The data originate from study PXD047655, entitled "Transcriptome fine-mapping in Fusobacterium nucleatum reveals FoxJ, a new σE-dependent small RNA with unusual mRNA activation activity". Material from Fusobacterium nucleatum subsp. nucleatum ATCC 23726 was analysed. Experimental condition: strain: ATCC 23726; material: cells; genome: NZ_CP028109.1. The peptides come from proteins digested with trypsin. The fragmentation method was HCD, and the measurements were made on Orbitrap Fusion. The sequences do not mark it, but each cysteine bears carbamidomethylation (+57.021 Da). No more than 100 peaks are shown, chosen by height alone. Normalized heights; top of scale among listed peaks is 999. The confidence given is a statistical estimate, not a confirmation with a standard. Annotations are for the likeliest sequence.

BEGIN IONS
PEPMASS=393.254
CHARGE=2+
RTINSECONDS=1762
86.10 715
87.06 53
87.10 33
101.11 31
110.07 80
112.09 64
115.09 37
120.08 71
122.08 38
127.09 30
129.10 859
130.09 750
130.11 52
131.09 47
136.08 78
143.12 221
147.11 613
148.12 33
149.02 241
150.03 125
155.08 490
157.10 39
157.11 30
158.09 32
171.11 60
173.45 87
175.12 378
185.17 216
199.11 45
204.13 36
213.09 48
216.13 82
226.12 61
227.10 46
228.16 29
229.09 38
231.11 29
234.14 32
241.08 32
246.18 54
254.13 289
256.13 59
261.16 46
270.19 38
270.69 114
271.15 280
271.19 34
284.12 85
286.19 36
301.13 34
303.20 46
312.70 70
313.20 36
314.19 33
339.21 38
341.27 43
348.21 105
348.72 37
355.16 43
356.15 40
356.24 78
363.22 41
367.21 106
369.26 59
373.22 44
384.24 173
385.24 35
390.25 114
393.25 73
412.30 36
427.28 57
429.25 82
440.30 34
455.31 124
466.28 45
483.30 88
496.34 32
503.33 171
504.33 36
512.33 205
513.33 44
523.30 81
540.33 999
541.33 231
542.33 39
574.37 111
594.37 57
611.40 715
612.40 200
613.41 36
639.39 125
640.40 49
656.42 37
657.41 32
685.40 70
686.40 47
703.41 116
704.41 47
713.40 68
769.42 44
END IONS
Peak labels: 540.33 (b5); 129.10 (y1-H2O); 130.09 (y1-NH3); 86.10 (imm. L/I); 611.40 (a6); 147.11 (y1); 254.13 (b2-NH3); 271.15 (b2); 541.33 (b5 isotope); 512.33 (a5); 612.40 (a6 isotope); 384.24 (b3); 639.39 (b6); 455.31 (a4); 367.21 (b3-NH3); 483.30 (b4); 523.30 (b5-NH3); 356.24 (a3); 393.25 (prec++); 112.09 (imm. R-NH3); 369.26 (int RIV); 246.18 (y2); 87.06 (a1); 130.11 (y1-H2O isotope); 640.40 (b6 isotope); 131.09 (y1-NH3 isotope); 303.20 (y3); 466.28 (b4-NH3); 513.33 (a5 isotope); 542.33 (b5 2nd isotope); 613.41 (a6 2nd isotope); 385.24 (b3 isotope); 148.12 (y1 isotope); 87.10 (imm. L/I isotope); 101.11 (imm. K)
Match: NRIVGVK
Confidence in the match: 0.99
Other possibilities: nothing close
Modified residues: none; Molecular formula: C34H64N12O9; Share of listed intensity explained: 60%; Backbone bonds with an ion: 5 of 6; Taxon: Fusobacterium nucleatum